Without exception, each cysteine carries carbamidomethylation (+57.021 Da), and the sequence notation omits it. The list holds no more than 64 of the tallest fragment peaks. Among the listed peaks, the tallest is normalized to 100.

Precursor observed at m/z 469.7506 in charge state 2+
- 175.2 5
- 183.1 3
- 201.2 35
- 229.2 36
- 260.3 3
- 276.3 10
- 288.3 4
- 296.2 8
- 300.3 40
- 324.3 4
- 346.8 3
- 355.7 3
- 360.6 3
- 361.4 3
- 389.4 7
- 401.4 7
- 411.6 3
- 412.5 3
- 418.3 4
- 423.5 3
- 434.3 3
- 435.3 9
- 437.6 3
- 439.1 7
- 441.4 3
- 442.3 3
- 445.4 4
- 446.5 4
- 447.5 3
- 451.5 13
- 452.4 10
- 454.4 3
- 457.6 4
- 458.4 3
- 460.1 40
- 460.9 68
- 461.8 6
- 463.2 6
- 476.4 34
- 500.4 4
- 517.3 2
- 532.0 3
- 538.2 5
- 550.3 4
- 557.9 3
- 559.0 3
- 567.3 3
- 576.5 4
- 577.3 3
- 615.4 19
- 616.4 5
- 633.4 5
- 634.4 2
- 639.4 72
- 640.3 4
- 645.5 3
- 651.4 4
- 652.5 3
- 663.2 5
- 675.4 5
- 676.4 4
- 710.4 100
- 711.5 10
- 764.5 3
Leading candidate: DLAYSLTR
Posterior probability: 99%
Mods: none
Calculated mass: 937.4869 Da
Bonds covered: 6 of 7
Residues whose order the peaks leave open: D1-L2
Assigned peaks:
- 710.4: y6+
- 639.4: y5+
- 460.9: precursor-H2O++
- 300.3: b3+
- 229.2: b2+
- 201.2: a2+
- 476.4: y4+
- 276.3: y2+
- 711.5: y6+ isotope
- 435.3: a4+
- 389.4: y3+
- 463.2: b4+
- 175.2: y1+
- 550.3: b5+
- 640.3: y5+ isotope
- 764.5: b7+
- 645.5: b6-H2O+

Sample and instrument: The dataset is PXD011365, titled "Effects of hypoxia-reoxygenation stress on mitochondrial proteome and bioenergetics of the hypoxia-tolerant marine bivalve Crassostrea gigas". The sample is from Magallana gigas. Experimental condition: material: gill mitochondria; extract: phosphoprotein-enriched mitochondrial proteins. Proteolysis was carried out with trypsin. Fragment masses are of low resolution, good to about 0.5 m/z.